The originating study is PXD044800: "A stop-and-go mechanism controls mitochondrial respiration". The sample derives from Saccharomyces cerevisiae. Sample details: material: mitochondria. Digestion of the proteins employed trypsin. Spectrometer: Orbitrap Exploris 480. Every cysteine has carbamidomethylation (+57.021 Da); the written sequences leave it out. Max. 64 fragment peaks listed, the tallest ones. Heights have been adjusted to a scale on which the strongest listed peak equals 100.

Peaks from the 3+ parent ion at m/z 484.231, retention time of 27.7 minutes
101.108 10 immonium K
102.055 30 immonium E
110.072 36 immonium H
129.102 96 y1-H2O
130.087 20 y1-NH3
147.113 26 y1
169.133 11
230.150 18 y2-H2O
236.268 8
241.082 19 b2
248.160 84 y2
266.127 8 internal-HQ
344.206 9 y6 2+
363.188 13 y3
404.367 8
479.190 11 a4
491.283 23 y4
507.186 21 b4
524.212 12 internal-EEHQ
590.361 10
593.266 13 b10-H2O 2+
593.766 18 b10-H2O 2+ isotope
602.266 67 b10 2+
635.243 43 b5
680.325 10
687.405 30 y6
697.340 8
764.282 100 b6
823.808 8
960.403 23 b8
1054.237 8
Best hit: [Gln->pyro-Glu]-QEEHQEPVKDTK
Match probability: 0.99
Modifications: cyclisation to pyroglutamate on the N-terminus | Theoretical neutral mass: 1449.6736 Da | Explained intensity: 91% | Bond coverage: 8 of 11 | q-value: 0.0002 | From protein: Large ribosomal subunit protein mL50 (MRPL13, Q02204) | Location: 48-59 | Protein's organism: Saccharomyces cerevisiae | Residues whose order the peaks leave open: Q1-E2, E3-H4, P7-V8